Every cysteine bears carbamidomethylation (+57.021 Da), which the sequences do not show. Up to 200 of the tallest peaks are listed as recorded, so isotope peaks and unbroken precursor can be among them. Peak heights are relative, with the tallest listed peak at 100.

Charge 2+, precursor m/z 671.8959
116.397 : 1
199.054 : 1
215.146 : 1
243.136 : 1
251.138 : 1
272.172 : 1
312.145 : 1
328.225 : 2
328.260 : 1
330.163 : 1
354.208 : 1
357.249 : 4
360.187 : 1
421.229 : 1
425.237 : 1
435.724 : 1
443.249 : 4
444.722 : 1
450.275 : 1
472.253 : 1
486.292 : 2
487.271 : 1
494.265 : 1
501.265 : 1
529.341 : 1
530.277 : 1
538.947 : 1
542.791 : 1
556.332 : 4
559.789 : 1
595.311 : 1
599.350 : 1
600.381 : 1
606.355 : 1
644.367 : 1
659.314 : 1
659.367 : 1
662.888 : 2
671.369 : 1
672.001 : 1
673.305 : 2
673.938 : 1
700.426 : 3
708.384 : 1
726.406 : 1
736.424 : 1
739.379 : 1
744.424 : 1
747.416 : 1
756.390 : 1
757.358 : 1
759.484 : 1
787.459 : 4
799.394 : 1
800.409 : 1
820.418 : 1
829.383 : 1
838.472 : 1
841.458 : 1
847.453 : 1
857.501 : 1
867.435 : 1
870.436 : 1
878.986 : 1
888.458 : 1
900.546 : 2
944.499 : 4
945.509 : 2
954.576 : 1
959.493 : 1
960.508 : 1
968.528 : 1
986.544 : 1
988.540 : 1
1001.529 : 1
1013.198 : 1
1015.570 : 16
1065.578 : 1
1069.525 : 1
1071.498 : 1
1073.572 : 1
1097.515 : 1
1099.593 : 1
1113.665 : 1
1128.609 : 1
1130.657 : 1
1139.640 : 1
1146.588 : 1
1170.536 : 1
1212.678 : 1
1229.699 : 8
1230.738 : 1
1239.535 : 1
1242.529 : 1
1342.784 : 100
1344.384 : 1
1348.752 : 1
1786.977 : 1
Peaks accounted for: 357.249: y3 | 486.292: y4 | 700.426: y6 | 787.459: y7 | 900.546: y8 | 1015.570: y9 | 1229.699: y10 | 328.225: b2 | 443.249: b3 | 556.332: b4 | 744.424: b6 | 857.501: b7 | 986.544: b8 | 1212.678: y10-NH3 | 606.355: y10-H2O++ | 425.237: b3-H2O | 726.406: b6-H2O | 968.528: b8-H2O | 1065.578: b9-H2O | 662.888: precursor-H2O++ | 1342.784: precursor
Best candidate: IK[hydroxyisobutyryl]DLSTIEPLK (confidence 80%); alternatively LK[hydroxyisobutyryl]DISTLEPLK (confidence 10%)
Measured neutral mass: 1341.777 Da

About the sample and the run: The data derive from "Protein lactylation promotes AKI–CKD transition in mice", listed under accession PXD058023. This one is from Mus musculus. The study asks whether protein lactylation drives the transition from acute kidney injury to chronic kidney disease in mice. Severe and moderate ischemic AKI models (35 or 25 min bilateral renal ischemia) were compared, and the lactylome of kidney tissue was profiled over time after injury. Conditions of this sample: material: kidney. The proteins were cleaved with trypsin. The instrument was timsTOF Pro. Multiply charged fragments may be listed at their singly charged m/z, since the data were charge-deconvoluted.